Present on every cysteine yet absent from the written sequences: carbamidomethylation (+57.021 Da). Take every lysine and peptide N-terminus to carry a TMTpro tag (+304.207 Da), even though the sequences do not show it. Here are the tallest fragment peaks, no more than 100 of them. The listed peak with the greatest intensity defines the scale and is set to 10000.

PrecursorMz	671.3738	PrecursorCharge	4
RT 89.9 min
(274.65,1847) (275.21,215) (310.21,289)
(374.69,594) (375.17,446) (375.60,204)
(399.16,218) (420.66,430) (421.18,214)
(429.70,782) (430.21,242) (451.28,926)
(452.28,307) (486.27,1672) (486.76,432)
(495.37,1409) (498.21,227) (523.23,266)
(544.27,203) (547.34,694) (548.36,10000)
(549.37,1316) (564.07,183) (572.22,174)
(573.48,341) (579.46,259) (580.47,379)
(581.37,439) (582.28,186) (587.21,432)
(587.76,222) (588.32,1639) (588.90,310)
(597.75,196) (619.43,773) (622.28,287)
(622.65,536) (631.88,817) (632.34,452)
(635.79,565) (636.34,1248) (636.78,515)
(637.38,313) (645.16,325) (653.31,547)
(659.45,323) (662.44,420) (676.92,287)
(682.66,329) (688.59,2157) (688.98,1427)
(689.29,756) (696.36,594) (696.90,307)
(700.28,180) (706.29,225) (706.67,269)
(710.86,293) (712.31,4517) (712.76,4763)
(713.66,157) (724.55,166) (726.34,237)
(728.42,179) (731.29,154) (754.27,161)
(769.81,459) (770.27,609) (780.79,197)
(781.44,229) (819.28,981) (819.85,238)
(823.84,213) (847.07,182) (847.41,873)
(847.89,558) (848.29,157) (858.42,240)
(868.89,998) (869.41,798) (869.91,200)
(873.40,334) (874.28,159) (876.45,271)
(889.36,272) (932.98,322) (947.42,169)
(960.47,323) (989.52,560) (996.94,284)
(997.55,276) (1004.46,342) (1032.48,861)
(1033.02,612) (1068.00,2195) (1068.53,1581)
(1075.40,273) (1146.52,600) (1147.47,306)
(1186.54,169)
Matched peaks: 274.65 (y2^2), 451.28 (y1), 452.28 (y1 isotope), 495.37 (b8^2), 544.27 (b3), 548.36 (y2), 549.37 (y2 isotope), 588.32 (b9^2), 619.43 (y3), 631.88 (b10^2), 688.59 (b5), 819.28 (b13^2), 847.41 (y12^2), 868.89 (b14^2), 876.45 (b7), 989.52 (b8), 1032.48 (b17^2), 1068.00 (b18^2)
Candidates, best first:
* PAASGSTLWSFEVVQQAAPK | firm
Calculated monoisotopic mass: 2681.4674 Da; Precursor mass error: -0.5 ppm; Intensity explained: 41%; Bond coverage: 11 of 19; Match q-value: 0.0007; Protein match: Antibiotic biosynthesis monooxygenase (KY5_2409, A0A291Q7H1); Protein's organism: Streptomyces formicae; Precursor neutral mass: 2681.466 Da; Order not fixed by the main ion series: P1-A3, S4-G5, S6-T7, F11-V13, Q15-A17

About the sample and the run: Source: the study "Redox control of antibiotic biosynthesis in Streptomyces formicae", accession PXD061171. Organism(s): Streptomyces formicae. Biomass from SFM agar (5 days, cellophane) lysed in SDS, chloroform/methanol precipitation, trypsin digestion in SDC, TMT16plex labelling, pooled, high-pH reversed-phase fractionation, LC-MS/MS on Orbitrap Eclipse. The sample: material: whole-cell biomass; medium: SFM agar; time: 5 days growth. Proteins were subjected to digestion with trypsin. The measurements used Orbitrap Eclipse as the mass spectrometer and CID for fragmentation. Expect fragment mass errors of up to 0.5 m/z.